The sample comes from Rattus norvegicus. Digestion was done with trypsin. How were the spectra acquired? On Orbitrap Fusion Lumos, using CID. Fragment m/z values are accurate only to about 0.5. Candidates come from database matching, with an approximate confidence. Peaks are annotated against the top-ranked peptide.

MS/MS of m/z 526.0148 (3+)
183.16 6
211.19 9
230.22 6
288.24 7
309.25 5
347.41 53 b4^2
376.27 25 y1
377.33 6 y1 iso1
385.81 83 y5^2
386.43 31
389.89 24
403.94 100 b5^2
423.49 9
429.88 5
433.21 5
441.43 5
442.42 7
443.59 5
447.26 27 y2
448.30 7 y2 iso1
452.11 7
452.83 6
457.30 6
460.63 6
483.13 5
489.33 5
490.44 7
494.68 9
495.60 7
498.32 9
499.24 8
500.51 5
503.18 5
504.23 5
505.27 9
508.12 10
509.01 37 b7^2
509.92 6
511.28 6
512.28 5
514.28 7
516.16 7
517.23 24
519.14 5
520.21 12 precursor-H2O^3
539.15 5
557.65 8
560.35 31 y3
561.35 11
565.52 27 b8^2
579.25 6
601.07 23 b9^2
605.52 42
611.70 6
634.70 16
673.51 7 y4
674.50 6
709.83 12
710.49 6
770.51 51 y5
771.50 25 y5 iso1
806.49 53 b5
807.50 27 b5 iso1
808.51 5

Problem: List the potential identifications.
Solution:
1. [TMT6plex]-VIHNLPIIAK[TMT6plex] (near certain)

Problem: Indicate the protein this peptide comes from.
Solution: Selenide, water dikinase 2 (rCG_40148, A0A8I6AUE8), residues 222 to 231.

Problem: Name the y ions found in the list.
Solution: y1, y2, y3, y4 and y5.